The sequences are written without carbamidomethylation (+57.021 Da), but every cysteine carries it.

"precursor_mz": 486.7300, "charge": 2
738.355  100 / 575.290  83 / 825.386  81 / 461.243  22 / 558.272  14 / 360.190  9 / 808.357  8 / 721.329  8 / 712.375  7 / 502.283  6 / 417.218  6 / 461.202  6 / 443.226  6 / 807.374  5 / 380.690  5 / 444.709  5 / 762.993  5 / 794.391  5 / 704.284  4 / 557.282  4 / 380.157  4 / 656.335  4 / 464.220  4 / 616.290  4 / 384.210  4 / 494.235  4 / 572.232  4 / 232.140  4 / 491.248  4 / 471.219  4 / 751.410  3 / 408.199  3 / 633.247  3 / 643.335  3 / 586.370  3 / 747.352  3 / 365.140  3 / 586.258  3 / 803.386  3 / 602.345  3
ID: unknown
Neutral mass: 971.445 Da

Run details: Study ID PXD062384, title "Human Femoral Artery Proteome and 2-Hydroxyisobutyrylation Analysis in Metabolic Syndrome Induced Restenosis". The material is from Homo sapiens. The peptides result from digestion with trypsin. Instrument of acquisition: timsTOF Pro. Fragment m/z values are singly charged equivalents where a charge could be assigned, and as recorded otherwise.